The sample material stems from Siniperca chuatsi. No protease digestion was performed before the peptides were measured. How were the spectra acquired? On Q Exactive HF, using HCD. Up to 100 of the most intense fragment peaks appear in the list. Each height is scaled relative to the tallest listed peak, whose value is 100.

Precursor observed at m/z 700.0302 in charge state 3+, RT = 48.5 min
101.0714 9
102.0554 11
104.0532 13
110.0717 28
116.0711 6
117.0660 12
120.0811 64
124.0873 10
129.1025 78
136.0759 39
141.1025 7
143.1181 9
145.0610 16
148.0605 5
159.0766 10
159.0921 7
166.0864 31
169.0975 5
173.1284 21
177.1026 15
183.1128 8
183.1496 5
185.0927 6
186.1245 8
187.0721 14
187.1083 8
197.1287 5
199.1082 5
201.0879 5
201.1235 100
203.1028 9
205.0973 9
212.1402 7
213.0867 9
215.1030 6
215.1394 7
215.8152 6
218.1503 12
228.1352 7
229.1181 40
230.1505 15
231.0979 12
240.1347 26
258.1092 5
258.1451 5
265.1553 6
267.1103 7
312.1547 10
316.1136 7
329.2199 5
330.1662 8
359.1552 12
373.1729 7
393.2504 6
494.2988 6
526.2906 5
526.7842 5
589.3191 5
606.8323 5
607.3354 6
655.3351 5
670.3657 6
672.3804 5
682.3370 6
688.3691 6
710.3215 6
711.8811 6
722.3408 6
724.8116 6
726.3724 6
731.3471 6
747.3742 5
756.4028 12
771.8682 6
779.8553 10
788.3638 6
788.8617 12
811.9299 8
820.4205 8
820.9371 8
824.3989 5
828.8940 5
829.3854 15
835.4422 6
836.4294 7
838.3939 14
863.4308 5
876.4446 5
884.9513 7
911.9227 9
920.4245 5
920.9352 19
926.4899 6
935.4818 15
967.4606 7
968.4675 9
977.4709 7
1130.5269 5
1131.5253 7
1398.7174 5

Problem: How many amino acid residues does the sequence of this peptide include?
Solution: Peptide length = 19 residues.

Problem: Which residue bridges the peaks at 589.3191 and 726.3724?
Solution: The interval measures 137.0533 and matches histidine (H), residue mass 137.0589.

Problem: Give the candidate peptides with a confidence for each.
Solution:
* DLTEQIGETGKSIHELEKA, secure, 99%

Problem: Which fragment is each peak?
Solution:
* 101.07 = immonium Q
* 102.06 = immonium E
* 110.07 = immonium H
* 201.12 = a2
* 218.15 = y2
* 229.12 = b2
* 312.15 = b3-H2O
* 329.22 = int(KSI)
* 330.17 = b3
* 359.16 = int(TEQ)
* 589.32 = y5
* 606.83 = y11++
* 607.34 = y11++ 13C
* 682.34 = b6-H2O
* 726.37 = y6
* 756.40 = y14++
* 811.93 = y15-NH3++
* 876.44 = b16++
* 884.95 = y16++
* 926.49 = y8
* 935.48 = y17++
* 1398.72 = y13

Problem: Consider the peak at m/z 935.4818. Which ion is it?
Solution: You are looking at y17++ at m/z 935.4818, which corresponds to the last 17 residues (TEQIGETGKSIHELEKA), charge 2+.

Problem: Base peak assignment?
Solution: m/z 201.1235 corresponds to a2, i.e. the first 2 residues (DL), charge 1+, minus CO.

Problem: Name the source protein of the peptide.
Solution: Fast skeletal muscle myosin heavy chain isoform 2 (G0YU49), residues 1514 to 1532; number of other genes with the same peptide: 3.